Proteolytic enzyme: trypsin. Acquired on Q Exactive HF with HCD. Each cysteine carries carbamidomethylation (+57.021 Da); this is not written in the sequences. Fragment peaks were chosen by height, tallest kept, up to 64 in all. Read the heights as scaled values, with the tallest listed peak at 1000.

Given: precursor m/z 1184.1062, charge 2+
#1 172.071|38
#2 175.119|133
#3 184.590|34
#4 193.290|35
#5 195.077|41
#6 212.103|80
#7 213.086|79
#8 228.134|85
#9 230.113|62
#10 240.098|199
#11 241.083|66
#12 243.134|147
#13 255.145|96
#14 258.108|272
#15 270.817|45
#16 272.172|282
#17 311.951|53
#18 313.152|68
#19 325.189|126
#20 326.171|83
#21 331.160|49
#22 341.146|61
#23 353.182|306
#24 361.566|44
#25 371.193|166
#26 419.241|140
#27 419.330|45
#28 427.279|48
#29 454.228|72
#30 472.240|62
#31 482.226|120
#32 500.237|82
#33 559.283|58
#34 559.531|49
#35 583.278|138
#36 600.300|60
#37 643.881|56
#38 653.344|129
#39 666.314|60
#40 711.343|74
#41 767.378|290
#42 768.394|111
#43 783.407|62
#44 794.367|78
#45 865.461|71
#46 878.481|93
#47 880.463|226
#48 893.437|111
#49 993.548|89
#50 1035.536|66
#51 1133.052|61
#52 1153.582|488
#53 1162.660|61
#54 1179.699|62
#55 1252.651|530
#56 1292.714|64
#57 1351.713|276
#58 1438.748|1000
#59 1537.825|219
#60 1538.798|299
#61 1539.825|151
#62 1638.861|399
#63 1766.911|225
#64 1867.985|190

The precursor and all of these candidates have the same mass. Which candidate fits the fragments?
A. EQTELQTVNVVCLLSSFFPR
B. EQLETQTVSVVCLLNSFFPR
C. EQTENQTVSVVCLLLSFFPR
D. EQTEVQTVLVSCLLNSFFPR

Option B. Compare the matched b and y ions: 9 for A, 18 for B, 5 for C and 9 for D.

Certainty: secure
Assigned peaks:
m/z 175.12: y1
m/z 272.17: y2
m/z 419.24: y3
m/z 653.34: y5
m/z 767.38: y6
m/z 880.46: y7
m/z 993.55: y8
m/z 1153.58: y9
m/z 1252.65: y10
m/z 1351.71: y11
m/z 1438.75: y12
m/z 1537.83: y13
m/z 1638.86: y14
m/z 1766.91: y15
m/z 1867.99: y16
m/z 258.11: b2
m/z 371.19: b3
m/z 500.24: b4
m/z 255.15: y2-NH3
m/z 240.10: b2-H2O
m/z 241.08: b2-NH3
m/z 353.18: b3-H2O
m/z 482.23: b4-H2O
m/z 583.28: b5-H2O
m/z 711.34: b6-H2O
m/z 230.11: a2
m/z 472.24: a4
m/z 228.13: int LN
m/z 243.13: int LE
m/z 313.15: int TQT-H2O
m/z 331.16: int TQT